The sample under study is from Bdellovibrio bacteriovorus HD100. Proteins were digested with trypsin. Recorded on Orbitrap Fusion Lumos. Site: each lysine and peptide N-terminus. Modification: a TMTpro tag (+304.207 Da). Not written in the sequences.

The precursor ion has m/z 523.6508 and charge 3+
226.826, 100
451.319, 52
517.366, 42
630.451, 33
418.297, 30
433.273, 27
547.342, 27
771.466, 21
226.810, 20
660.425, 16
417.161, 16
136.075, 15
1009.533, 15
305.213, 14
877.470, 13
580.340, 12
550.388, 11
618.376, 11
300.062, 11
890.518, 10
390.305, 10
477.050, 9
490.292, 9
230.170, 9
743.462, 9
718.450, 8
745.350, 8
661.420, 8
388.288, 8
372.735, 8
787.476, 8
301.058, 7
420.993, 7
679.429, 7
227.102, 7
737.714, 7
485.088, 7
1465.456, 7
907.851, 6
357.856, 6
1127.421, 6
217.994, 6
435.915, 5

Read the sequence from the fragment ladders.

At charge 3+, a precursor m/z of 523.6508 gives a neutral mass of 1567.931 Da.

For the y series, read from the C-terminus and start from water plus a proton (19.018):
y1 451.319: +432.301 = K(+304.21)
y2 550.388: +99.069 = V
y3 679.429: +129.041 = E
Difference between MH+ and the last y ion: 889.51 = a gap of unknown composition

b ions read from the N-terminal end; the starting point is a proton (1.007):
b1 418.297: +417.290 = L/I with the terminal +304.21
b2 547.342: +129.045 = E
b3 660.425: +113.083 = L/I
b5 890.518: +230.093 = a gap that fits E + T, or M + V (order open)
From: last b ion; to: whole peptide (MH+ - H2O); difference: 660.41 = a gap of unknown composition

That gives LEL[230.093]EVK; these steps do not settle the rest. Mass does not tell L from I, so L stands for either.

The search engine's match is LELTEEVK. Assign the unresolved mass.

Gap 230.093 -> TE (230.090)
Its calculated mass is 1567.932 Da, and the precursor gives 1567.931.

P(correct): 99%
Ions assigned: [(305.213, "cleaved tag"), (390.305, "a(1)"), (418.297, "b(1)"), (451.319, "y(1)"), (547.342, "b(2)"), (550.388, "y(2)"), (660.425, "b(3)"), (661.420, "y(3)-H2O"), (679.429, "y(3)"), (743.462, "b(4)-H2O"), (890.518, "b(5)")]